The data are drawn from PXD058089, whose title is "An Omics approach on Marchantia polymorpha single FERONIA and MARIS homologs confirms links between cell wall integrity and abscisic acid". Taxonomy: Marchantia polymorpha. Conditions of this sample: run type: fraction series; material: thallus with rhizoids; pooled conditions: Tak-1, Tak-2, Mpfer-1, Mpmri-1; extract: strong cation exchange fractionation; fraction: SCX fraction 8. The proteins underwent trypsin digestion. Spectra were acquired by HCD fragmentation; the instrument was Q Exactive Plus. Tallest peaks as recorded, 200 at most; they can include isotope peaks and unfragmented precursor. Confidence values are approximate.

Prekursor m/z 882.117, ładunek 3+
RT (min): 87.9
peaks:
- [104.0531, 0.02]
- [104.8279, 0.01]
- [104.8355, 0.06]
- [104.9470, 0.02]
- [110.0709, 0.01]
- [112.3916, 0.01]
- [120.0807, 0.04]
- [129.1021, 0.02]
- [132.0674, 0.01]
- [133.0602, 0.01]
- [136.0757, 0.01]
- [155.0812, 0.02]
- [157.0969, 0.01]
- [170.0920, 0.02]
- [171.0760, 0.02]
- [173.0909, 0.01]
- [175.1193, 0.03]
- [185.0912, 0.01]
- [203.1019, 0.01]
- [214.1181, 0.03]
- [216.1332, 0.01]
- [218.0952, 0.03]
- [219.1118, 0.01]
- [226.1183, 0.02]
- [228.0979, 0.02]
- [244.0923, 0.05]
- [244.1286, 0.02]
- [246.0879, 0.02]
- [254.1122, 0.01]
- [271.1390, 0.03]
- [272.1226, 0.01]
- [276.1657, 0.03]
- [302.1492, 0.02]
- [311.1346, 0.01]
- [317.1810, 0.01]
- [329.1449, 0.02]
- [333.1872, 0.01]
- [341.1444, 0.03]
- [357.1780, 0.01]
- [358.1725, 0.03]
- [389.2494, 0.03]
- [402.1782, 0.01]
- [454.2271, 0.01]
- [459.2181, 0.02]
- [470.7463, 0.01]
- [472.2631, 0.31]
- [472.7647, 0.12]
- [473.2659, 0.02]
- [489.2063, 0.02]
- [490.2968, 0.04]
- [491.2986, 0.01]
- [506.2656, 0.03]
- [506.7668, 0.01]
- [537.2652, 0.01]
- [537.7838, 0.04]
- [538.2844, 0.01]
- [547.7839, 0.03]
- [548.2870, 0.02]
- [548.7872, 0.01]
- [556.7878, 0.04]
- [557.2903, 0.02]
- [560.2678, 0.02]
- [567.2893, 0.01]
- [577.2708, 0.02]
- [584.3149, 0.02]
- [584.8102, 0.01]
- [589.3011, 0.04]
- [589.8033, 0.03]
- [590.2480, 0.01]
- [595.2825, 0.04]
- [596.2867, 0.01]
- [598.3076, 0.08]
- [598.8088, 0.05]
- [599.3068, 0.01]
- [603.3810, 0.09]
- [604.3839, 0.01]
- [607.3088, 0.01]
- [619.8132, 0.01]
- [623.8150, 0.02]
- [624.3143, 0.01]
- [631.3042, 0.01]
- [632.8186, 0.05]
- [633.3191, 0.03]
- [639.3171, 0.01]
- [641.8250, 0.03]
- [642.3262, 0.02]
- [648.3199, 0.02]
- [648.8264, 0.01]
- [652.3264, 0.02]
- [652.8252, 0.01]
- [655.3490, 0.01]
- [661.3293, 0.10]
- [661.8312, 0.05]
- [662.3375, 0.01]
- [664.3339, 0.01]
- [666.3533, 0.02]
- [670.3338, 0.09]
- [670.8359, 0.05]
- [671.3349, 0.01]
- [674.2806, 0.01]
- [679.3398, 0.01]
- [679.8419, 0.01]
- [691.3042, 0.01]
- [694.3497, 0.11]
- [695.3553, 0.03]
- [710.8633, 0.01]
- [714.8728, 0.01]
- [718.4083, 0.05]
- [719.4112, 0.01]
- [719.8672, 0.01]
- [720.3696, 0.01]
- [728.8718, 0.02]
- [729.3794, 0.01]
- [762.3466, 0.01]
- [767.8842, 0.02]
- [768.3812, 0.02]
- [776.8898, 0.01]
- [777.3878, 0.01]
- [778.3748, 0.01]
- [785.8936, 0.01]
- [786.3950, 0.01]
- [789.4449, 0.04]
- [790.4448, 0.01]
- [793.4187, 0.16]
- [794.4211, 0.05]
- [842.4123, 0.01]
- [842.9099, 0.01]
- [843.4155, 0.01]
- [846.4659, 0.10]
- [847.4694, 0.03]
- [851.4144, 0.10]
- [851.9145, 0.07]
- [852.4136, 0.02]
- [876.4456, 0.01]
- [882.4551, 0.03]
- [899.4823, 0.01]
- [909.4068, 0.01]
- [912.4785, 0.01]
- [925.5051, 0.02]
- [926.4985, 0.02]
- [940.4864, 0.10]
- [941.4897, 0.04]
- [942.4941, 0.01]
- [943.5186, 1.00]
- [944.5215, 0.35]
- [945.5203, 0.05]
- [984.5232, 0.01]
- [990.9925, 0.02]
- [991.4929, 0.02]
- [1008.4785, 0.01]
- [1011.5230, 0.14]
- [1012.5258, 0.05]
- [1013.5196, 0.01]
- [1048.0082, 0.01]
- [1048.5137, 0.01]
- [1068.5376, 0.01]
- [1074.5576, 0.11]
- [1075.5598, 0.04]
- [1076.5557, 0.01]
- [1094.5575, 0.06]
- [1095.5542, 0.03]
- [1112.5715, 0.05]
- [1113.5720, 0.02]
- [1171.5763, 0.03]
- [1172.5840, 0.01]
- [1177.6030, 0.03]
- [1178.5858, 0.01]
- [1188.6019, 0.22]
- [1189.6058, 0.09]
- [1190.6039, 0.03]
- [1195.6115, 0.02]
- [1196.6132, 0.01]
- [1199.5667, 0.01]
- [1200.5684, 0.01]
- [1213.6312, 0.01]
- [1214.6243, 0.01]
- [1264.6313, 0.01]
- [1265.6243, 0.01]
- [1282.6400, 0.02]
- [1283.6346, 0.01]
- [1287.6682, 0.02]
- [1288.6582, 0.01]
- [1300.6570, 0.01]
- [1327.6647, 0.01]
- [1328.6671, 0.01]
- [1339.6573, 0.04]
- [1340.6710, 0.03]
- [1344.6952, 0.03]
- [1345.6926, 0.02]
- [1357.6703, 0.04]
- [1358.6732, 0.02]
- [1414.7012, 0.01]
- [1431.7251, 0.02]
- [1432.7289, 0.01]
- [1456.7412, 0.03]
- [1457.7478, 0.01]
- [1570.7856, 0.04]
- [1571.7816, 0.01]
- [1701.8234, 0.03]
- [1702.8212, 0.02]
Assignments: y1+ +R at 175.1193; y2+ +T at 276.1657; y3+ +L at 389.2494; y4+ +T at 490.2968; y5+ +L at 603.3810; y6+ +D at 718.4083; y7+ +A at 789.4449; y8+ +G at 846.4659; y9+ +P at 943.5186; y9++ at 472.2631; y10+ +M at 1074.5576; y10++ at 537.7838; y11+ +N at 1188.6019; y12+ +V at 1287.6682; y13+ +G at 1344.6952; y14+ +S at 1431.7251; b2+ +DQ at 244.0923; b3+ +I at 357.1780; b5+ +TH at 595.2825; b6+ +V at 694.3497; b7+ +V at 793.4187; b8+ +F at 940.4864; b8++ at 470.7463; b9+ +A at 1011.5230; b9++ at 506.2656; b10+ +T at 1112.5715; b10++ at 556.7878; b11++ +T at 607.3088; b12+ +S at 1300.6570; b13+ +G at 1357.6703; b13++ at 679.3398; b14+ +V at 1456.7412; b14++ at 728.8718; b15+ +N at 1570.7856; b15++ at 785.8936; b16+ +M at 1701.8234; b16++ at 851.4144; y9-H2O+ at 925.5051; y9-NH3+ at 926.4985; y11-NH3+ at 1171.5763; y13-NH3+ at 1327.6647; y13-NH3++ at 664.3339; y14-NH3+ at 1414.7012; b5-H2O+ at 577.2708; b10-H2O+ at 1094.5575; b10-H2O++ at 547.7839; b11-H2O+ at 1195.6115; b11-H2O++ at 598.3076; b12-H2O+ at 1282.6400; b12-H2O++ at 641.8250; b13-H2O+ at 1339.6573; b13-H2O++ at 670.3338; b14-H2O++ at 719.8672; b15-H2O++ at 776.8898; b16-H2O++ at 842.4123; a5+ at 567.2893; a6+ at 666.3533; parent-NH3+++ at 876.4456; internal GV-CO at 129.1021; internal PG at 155.0812; internal GV at 157.0969; internal AT at 173.0909; internal TT-H2O at 185.0912; internal TT at 203.1019; internal VN at 214.1181; internal NM-CO at 218.0952; internal FA at 219.1118; internal PGA at 226.1183; internal SGV at 244.1286; internal NM at 246.0879; internal GVN at 271.1390; internal PGAD at 341.1444; internal SGVN at 358.1725; internal GVNM at 402.1782; internal PGADL at 454.2271; imm M at 104.0531; imm H at 110.0709; imm F at 120.0807; y9++ M+1 at 472.7647; y9++ M+2 at 473.2659; y4+ M+1 at 491.2986; b9++ M+1 at 506.7668; y10++ M+1 at 538.2844; b10-H2O++ M+1 at 548.2870; b10-H2O++ M+2 at 548.7872; b10++ M+1 at 557.2903; b5+ M+1 at 596.2867; b11-H2O++ M+1 at 598.8088; b11-H2O++ M+2 at 599.3068; y5+ M+1 at 604.3839; b12-H2O++ M+1 at 642.3262; b13-H2O++ M+1 at 670.8359; b13-H2O++ M+2 at 671.3349; b13++ M+1 at 679.8419; b6+ M+1 at 695.3553; y6+ M+1 at 719.4112; b14-H2O++ M+1 at 720.3696; b14++ M+1 at 729.3794; b15-H2O++ M+1 at 777.3878; b15++ M+1 at 786.3950; y7+ M+1 at 790.4448; b7+ M+1 at 794.4211; b16-H2O++ M+1 at 842.9099; b16-H2O++ M+2 at 843.4155; y8+ M+1 at 847.4694; b16++ M+1 at 851.9145; b16++ M+2 at 852.4136; b8+ M+1 at 941.4897; b8+ M+2 at 942.4941; y9+ M+1 at 944.5215; y9+ M+2 at 945.5203; b9+ M+1 at 1012.5258; y10+ M+1 at 1075.5598; y10+ M+2 at 1076.5557; b10-H2O+ M+1 at 1095.5542; b10+ M+1 at 1113.5720; y11-NH3+ M+1 at 1172.5840; y11+ M+1 at 1189.6058; y11+ M+2 at 1190.6039; b11-H2O+ M+1 at 1196.6132; b12-H2O+ M+1 at 1283.6346; y13-NH3+ M+1 at 1328.6671; b13-H2O+ M+1 at 1340.6710; y13+ M+1 at 1345.6926; b13+ M+1 at 1358.6732; y14+ M+1 at 1432.7289; b14+ M+1 at 1457.7478; b15+ M+1 at 1571.7816; b16+ M+1 at 1702.8212
Matches:
* DQITHVVFATTSGVNMPGADLTLTR, probability 0.99
Calculated mass: 2643.3327 Da
Matched intensity: 83%
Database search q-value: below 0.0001